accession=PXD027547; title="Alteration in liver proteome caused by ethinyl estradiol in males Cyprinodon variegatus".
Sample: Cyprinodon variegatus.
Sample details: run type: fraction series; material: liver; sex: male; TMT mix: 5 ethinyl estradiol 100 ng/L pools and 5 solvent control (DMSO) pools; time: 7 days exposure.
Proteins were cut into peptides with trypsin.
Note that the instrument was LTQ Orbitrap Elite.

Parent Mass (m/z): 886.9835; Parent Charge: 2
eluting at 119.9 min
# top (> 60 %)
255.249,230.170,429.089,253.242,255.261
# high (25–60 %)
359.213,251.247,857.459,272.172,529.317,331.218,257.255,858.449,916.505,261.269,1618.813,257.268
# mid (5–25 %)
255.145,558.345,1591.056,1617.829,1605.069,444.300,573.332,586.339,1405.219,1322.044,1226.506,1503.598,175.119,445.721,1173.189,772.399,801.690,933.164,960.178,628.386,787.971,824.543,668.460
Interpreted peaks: 175.119 y1, 272.172 y2, 573.332 y5, 916.505 y8, 359.213 b1, 529.317 b3, 628.386 b4, 857.459 b6, 255.145 y2-NH3, 331.218 a1, 444.300 a2, 230.170 intact tag
Proposed peptides:
1. (+229.16)-ELGVNDITESTIPR (prob. 0.99)
Calculated monoisotopic mass: 1771.9519 Da | Error: +0.3 ppm | Share of listed intensity explained: 35%